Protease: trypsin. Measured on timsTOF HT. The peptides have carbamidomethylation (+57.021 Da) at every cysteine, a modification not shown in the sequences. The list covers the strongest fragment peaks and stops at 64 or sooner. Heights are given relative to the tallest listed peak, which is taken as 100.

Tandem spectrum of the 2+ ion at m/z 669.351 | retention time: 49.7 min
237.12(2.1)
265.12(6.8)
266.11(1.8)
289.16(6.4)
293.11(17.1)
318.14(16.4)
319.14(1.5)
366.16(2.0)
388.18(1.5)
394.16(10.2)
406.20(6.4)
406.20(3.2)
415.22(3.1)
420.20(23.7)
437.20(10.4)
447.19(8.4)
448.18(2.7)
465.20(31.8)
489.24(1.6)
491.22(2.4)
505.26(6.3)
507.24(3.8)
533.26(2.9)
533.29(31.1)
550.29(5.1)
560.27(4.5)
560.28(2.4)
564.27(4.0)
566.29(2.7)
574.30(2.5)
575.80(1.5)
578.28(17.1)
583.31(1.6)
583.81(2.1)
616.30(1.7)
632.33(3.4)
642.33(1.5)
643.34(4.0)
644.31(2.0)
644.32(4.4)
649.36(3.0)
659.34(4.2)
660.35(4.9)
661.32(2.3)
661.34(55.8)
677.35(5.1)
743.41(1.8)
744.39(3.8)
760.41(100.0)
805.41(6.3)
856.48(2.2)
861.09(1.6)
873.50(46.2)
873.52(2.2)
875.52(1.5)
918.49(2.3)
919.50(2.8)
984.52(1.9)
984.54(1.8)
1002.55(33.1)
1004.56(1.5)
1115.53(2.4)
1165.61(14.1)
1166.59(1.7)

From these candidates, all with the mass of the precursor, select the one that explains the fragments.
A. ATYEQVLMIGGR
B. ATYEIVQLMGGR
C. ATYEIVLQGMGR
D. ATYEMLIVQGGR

It's B: ATYEIVQLMGGR.

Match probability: 0.99
Fragment assignments:
237.12	internal TY-CO
265.12	internal TY
289.16	y3
293.11	internal YE
318.14	b3-H2O
388.18	internal YEI-H2O
406.20	internal YEI
420.20	y4
437.20	a4
447.19	b4-H2O
465.20	b4
507.24	internal TYEI
533.29	y5
550.29	a5
560.27	b5-H2O
574.30	y10-H2O^2
578.28	b5
583.31	y10^2
583.81	y10^2 13C
644.32	y6-NH3
649.36	a6
659.34	b6-H2O
660.35	p-H2O^2
661.34	y6
677.35	b6
760.41	y7
805.41	b7
856.48	y8-NH3
873.50	y8
918.49	b8
984.52	y9-H2O
1002.55	y9
1165.61	y10